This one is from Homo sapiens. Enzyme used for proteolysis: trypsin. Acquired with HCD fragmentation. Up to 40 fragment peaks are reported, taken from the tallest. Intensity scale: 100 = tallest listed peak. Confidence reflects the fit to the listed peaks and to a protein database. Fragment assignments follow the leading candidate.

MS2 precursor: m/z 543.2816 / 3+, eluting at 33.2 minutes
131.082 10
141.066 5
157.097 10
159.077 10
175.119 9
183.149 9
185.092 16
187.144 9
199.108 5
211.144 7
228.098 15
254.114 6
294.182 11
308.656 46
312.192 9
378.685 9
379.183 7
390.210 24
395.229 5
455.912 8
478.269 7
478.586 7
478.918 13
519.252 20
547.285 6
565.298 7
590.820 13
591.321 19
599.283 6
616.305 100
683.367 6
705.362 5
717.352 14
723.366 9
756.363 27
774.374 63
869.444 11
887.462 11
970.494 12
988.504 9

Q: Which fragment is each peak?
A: 175.119 is y1 +R, 390.210 is y3 +SQ, 519.252 is y4 +E, 616.305 is y5 +P, 308.656 is y5++, 717.352 is y6 +T, 774.374 is y7 +G, 887.462 is y8 +I, 988.504 is y9 +T, 159.077 is b2 +AS, 599.283 is y5-NH3, 756.363 is y7-H2O, 378.685 is y7-H2O++, 869.444 is y8-H2O, 970.494 is y9-H2O, 590.820 is y11-H2O++, 141.066 is b2-H2O, 228.098 is b3-H2O, 723.366 is b8-H2O, 131.082 is a2, 157.097 is internal SP-CO, 183.149 is internal PL-CO, 185.092 is internal SP, 199.108 is internal TP, 211.144 is internal PL, 294.182 is internal PLT-H2O, 312.192 is internal PLT, 395.229 is internal PSPL

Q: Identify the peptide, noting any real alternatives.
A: ASSPSPLTIGTPESQR
ID confidence: very strong

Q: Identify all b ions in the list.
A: b2.

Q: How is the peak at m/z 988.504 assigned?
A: That's y9 at m/z 988.504, in other words the last 9 residues (TIGTPESQR), charge 1+.

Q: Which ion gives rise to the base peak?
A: Assignment for m/z 616.305: y5, i.e. the last 5 residues (PESQR), charge 1+.